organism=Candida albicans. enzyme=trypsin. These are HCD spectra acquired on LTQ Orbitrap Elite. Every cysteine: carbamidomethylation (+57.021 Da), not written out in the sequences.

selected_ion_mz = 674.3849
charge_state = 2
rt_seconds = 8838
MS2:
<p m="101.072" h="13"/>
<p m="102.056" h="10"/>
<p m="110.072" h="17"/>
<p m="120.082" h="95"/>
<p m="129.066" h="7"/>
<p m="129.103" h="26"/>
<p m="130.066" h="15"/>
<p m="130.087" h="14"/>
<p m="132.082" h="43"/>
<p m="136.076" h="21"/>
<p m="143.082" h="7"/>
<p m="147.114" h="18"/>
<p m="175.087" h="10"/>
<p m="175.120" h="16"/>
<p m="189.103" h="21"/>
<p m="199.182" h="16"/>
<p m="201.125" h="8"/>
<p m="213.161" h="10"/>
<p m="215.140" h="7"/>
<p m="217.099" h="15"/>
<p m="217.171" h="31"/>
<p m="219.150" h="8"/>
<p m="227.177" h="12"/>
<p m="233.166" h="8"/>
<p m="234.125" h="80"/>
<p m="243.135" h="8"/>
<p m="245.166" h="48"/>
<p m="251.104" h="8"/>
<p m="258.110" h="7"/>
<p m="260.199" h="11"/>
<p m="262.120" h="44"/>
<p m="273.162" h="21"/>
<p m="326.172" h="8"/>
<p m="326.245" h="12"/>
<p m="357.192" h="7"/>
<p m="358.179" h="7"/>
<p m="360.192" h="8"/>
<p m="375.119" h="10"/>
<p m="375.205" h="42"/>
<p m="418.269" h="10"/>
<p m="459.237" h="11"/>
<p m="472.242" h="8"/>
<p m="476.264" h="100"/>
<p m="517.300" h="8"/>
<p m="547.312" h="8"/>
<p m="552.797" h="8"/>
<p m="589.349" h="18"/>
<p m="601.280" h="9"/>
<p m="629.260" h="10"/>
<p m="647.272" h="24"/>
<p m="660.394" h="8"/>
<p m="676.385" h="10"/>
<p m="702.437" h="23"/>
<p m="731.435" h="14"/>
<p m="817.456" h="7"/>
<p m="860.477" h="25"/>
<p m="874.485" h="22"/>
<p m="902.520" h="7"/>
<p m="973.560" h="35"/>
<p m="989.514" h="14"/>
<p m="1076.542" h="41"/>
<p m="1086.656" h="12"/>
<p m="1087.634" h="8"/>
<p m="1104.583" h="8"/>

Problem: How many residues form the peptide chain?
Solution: Peptide length = 11 residues.

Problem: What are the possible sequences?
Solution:
- NFLIETLQELK 99%

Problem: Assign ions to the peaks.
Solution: 147.11 [y_1 +K]; 260.20 [y_2 +L]; 517.30 [y_4 +QE]; 731.44 [y_6 +TL]; 860.48 [y_7 +E]; 973.56 [y_8 +I]; 1086.66 [y_9 +L]; 262.12 [b_2 +NF]; 375.21 [b_3 +L]; 129.10 [y_1-H2O]; 130.09 [y_1-NH3]; 357.19 [b_3-H2O]; 358.18 [b_3-NH3]; 234.13 [a_2]; 472.24 [int ETLQ]; 101.07 [immonium Q]; 102.06 [immonium E]; 120.08 [immonium F]